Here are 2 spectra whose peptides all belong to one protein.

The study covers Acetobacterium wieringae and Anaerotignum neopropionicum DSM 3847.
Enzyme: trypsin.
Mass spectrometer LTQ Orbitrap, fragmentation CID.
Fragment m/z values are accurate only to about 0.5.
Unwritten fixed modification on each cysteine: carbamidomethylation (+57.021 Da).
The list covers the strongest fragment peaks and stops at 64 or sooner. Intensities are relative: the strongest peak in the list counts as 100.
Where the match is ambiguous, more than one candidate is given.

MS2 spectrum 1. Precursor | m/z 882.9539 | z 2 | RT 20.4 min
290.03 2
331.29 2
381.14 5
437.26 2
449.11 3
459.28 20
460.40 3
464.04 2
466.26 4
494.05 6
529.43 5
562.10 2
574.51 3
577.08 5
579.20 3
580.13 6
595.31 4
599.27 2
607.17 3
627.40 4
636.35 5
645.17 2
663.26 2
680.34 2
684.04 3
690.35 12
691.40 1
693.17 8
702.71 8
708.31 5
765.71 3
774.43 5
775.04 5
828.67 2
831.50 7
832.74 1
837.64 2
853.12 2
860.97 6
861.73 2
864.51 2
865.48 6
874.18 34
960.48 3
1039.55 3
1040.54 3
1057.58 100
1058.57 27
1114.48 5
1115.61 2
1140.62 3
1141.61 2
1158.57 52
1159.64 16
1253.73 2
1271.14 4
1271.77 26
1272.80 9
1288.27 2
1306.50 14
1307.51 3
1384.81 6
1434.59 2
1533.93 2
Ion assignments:
- 1057.58: y9
- 1158.57: y10
- 874.18: p-18^2
- 1058.57: y9 iso1
- 1271.77: y11
- 459.28: y4
- 1159.64: y10 iso1
- 1306.50: b11
- 690.35: b6-18
- 1272.80: y11 iso1
- 831.50: y7
- 1384.81: y12
- 636.35: y11^2
- 381.14: b3
- 708.31: b6
- 774.43: y13^2
- 529.43: y9^2
- 466.26: a4
- 627.40: y11-18^2
- 960.48: y8
- 1040.54: y9-17
- 1140.62: y10-18
- 1307.51: b11 iso1
- 607.17: b5
- 1039.55: y9-18
- 460.40: y4 iso1
- 680.34: a6
- 1533.93: b13
- 1434.59: b12
- 1253.73: y11-18
- 331.29: y3
- 691.40: b6-18 iso1
Top hit: GCYILTPEEKDKVGR
Probability: 99%
Next best: none found

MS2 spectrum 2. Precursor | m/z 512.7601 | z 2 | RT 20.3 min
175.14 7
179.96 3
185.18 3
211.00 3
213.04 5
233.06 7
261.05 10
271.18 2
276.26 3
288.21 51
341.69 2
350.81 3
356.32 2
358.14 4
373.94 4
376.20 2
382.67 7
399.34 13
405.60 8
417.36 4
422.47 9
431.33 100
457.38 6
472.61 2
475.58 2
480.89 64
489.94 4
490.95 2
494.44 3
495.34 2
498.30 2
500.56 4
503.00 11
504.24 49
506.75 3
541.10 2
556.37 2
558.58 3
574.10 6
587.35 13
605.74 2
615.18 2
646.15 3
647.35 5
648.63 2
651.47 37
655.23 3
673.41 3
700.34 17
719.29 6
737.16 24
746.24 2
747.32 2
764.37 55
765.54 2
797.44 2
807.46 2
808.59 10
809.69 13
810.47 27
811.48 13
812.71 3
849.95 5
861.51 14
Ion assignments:
- 431.33: y7^2
- 764.37: y6
- 288.21: y2
- 504.24: y4
- 651.47: y5
- 861.51: y7
- 261.05: b2
- 175.14: y1
- 233.06: a2
- 719.29: b6-18
- 417.36: y3
- 747.32: y6-17
- 765.54: y6 iso1
- 271.18: y2-17
Top hit: YPLM[Oxidation]SEIR
Probability: 99%
Next best: none found

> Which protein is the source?
Aldehyde-alcohol dehydrogenase (adhE, A0A136WFY6, Anaerotignum neopropionicum).

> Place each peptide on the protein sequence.
GCYILTPEEKDKVGR (284-298), YPLMSEIR (863-870).

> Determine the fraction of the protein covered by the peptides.
23 of 880 residues (3%).